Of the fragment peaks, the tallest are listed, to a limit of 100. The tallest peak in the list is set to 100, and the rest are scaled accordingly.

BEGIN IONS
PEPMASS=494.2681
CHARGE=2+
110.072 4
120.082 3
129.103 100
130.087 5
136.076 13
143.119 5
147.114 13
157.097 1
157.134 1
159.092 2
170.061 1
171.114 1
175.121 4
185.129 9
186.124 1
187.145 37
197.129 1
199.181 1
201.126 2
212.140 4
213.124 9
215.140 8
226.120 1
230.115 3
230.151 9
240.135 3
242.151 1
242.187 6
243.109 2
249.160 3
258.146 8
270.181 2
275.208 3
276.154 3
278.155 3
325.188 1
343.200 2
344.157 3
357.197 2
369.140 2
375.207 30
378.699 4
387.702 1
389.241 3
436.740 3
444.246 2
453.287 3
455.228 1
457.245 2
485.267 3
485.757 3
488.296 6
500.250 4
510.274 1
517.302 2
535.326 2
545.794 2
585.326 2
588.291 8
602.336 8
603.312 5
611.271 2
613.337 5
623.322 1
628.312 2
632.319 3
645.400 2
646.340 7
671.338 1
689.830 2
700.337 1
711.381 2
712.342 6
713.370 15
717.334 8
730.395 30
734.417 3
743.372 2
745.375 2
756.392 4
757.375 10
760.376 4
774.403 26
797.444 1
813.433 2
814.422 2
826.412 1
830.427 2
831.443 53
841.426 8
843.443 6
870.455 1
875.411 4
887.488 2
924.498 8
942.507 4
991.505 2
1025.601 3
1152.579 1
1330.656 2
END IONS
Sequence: [Carbamidomethyl]-VTQNLPMK (probable)
Mods: carbamidomethylation on the N-terminus
Chemical formula: C42H74N12O13S
Calculated monoisotopic mass: 986.5219 Da
Precursor mass error: -0.3 ppm
Cleavages seen: 7 of 7
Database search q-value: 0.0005
Source protein: Heterogeneous nuclear ribonucleoprotein U-like protein 2 (HNRNPUL2, Q1KMD3)
Residues: 298-305
Neutral mass: 986.522 Da
Order not fixed by the main ion series: none
Labelled peaks: 129.103: a1, 130.087: y1-NH3, 147.114: y1, 157.097: b1, 230.115: int(TQ), 230.151: a2, 240.135: b2-H2O, 243.109: int(QN), 258.146: b2, 278.155: y2, 325.188: int(NLP), 344.157: int(TQN), 357.197: y3-H2O, 375.207: y3, 457.245: int(TQNL), 485.267: precursor-H2O^2+, 485.757: precursor-NH3^2+, 488.296: y4, 500.250: b4, 602.336: y5, 613.337: b5, 713.370: y6-NH3, 730.395: y6, 813.433: y7-H2O, 814.422: y7-NH3, 831.443: y7, 841.426: b7

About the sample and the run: Sample origin: Homo sapiens. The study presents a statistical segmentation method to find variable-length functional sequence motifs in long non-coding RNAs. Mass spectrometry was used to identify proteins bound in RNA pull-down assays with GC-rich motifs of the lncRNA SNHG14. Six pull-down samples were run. The peptides result from digestion with trypsin. Mass spectrometer: Orbitrap Exploris 480. The peak lists were processed by MaxQuant, which moves fragments of known charge to their 1+ m/z.